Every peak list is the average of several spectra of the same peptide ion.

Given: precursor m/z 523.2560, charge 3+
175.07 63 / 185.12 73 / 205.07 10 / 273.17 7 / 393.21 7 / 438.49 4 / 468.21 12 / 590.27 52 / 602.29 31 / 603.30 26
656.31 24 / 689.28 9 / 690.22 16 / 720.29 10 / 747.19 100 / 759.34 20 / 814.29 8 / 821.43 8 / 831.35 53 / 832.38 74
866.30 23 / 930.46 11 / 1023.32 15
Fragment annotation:
mz,ion
747.19,b7
175.07,y1
590.27,y10²⁺
656.31,y5-H2O
866.30,a8
690.22,b6
1023.32,b9
468.21,y8²⁺
205.07,a2
821.43,y6
273.17,y4²⁺
438.49,b8-H2O²⁺
Interpretation: TMREDGGFEEIKR (99%)
Mods: none
Elemental formula: C65H106N20O23S
Monoisotopic mass: 1566.7460 Da
Explained intensity: 51%
Backbone bonds with an ion: 6 of 12
Source protein: Glutamine synthetase, chloroplastic (GLN2, P25462)
Protein positions: 307-319
Taxon: Zea mays

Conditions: This one is from Zea mays. The fragmentation method was HCD. Fragment masses are of low resolution, good to about 0.5 m/z.